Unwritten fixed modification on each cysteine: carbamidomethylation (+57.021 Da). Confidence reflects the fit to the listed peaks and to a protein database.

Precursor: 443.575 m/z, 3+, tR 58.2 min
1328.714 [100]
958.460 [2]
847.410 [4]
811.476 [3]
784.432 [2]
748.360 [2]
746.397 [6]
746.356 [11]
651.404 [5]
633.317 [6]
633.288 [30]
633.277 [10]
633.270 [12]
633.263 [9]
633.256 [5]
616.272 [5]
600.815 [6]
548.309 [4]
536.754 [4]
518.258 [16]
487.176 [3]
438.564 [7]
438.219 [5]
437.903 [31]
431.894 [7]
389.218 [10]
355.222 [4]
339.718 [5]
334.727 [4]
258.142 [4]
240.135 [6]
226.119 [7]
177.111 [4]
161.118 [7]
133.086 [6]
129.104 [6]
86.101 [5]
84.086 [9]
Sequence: KKPQTLDENQK 0.99
Mods: none | Theoretical neutral mass: 1327.7096 Da | Explained intensity: 61% | Backbone bonds with an ion: 7 of 10 | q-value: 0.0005 | Observed mass: 1327.703 Da | Order not shown by the fragments: P3-Q4, N9-K11
Annotation: b2^2 = 129.10, y2-NH3 = 258.14, b6-H2O^2 = 339.72, y3 = 389.22, parent-NH3^3 = 437.90, y4 = 518.26, y10^2 = 600.82, y5 = 633.29, y6 = 746.36, b7 = 811.48, y7 = 847.41, y8-NH3 = 958.46, parent = 1328.71

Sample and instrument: Sample conditions: organism: Helicobacter pylori. Digestion of the proteins employed trypsin.